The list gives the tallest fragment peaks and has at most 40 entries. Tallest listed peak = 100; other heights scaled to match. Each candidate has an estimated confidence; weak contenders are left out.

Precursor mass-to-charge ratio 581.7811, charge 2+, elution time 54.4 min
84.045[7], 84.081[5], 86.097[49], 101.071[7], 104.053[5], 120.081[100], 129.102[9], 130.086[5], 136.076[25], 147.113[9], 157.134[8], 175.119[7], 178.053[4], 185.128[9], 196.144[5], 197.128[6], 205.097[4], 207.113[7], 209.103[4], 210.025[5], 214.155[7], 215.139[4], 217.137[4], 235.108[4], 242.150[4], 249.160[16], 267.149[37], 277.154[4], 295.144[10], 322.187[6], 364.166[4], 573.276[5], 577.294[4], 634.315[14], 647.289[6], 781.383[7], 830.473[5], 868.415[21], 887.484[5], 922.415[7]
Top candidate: FFSFGGGGSATK (90%)
Mods: none; Mass error: +1.9 ppm; Protein match: Caspase-3 (PLOB_00009154, A0ABN8QRM9); Location: 13-24; Protein's organism: Porites lobata; Neutral mass: 1161.548 Da
Fragment assignments:
y1: 147.11
y7: 577.29
y8: 634.32
y9: 781.38
y10: 868.42
b2: 295.14
y1-H2O: 129.10
y1-NH3: 130.09
b3-H2O: 364.17
a2: 267.15
internal FG: 205.10
internal FS-CO: 207.11
internal FS: 235.11
imm(K-NH3): 84.08
imm(F): 120.08

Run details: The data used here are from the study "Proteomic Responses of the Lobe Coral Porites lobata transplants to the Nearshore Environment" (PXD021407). Biological source: Porites lobata. Proteins were proteolysed with trypsin. MS2 spectra: HCD, acquired on Q Exactive.